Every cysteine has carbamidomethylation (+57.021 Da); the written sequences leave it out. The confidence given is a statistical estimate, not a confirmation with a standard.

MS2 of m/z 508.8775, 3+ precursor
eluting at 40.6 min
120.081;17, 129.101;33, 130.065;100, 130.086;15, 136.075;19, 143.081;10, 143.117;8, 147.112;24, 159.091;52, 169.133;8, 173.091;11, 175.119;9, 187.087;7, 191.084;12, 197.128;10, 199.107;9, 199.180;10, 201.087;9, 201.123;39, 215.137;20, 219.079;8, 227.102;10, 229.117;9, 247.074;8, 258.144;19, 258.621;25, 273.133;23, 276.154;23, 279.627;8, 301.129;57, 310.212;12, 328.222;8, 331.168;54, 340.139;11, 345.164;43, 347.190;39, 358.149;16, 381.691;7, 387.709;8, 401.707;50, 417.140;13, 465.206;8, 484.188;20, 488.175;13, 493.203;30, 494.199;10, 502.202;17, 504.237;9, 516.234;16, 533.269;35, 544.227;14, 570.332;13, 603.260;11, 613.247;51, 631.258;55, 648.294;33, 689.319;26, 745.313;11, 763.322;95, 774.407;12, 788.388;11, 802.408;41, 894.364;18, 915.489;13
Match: HYGWSMDDWAEK
Probability correct: 99%
Modified residues: none
Theoretical neutral mass: 1523.6140 Da
Precursor error: -2.2 ppm
Bonds covered: 10 of 11
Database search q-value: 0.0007
Organism: Caenorhabditis elegans
Residues the ladder does not order: H1-Y2
Explained peaks: 147.112 = y1, 276.154 = y2, 347.190 = y3, 533.269 = y4, 648.294 = y5, 763.322 = y6, 894.364 = y7, 301.129 = b2, 358.149 = b3, 544.227 = b4, 631.258 = b5, 129.101 = y1-H2O, 130.086 = y1-NH3, 258.144 = y2-H2O, 745.313 = y6-H2O, 340.139 = b3-H2O, 613.247 = b5-H2O, 273.133 = a2, 516.234 = a4, 603.260 = a5, 173.091 = int(AE-CO), 191.084 = int(SM-CO), 201.087 = int(AE), 219.079 = int(SM), 247.074 = int(MD), 417.140 = int(DDW), 488.175 = int(DDWA), 494.199 = int(YGWS), 136.075 = immonium Y, 159.091 = immonium W

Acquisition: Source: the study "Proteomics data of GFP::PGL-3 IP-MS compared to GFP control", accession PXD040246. The biological source of the sample is Caenorhabditis elegans. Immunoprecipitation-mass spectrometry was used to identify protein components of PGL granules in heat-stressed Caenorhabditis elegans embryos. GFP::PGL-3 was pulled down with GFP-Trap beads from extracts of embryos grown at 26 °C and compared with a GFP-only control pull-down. Sample details: material: embryos; treatment: heat stress (26 °C); extract: GFP-Trap immunoprecipitation. The protease here was trypsin. Acquisition: HCD on Orbitrap Exploris 480.